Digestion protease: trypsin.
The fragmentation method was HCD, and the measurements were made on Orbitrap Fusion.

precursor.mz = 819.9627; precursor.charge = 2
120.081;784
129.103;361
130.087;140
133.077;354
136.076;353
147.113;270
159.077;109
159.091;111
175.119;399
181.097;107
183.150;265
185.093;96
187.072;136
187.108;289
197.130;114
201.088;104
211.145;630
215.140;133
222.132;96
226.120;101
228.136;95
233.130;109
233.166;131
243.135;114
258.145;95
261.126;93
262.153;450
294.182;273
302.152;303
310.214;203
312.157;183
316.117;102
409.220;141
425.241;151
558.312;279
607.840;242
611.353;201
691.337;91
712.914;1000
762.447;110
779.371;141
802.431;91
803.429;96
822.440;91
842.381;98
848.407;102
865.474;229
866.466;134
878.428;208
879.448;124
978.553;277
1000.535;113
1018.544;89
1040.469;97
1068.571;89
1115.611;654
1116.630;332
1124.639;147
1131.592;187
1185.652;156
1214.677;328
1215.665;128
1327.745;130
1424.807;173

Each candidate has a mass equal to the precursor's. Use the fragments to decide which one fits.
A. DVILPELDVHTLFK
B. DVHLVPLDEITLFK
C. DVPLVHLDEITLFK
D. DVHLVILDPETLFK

Option C. Compare the matched b and y ions: 6 for A, 8 for B, 15 for C and 6 for D.

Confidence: very strong
Assigned peaks: 120.081 (Imm-F), 129.103 (y1-H2O), 130.087 (y1-NH3), 147.113 (y1), 183.150 (PL-CO internal), 187.108 (a2), 197.130 (VP internal), 211.145 (PL internal), 215.140 (IT internal), 243.135 (EI internal), 294.182 (y2), 310.214 (VPL internal), 312.157 (b3), 425.241 (b4), 558.312 (y9(2+)), 607.840 (y10(2+)), 712.914 (y12(2+)), 762.447 (y13(2+)), 865.474 (y7), 978.553 (y8), 1115.611 (y9), 1131.592 (b10), 1214.677 (y10), 1327.745 (y11), 1424.807 (y12)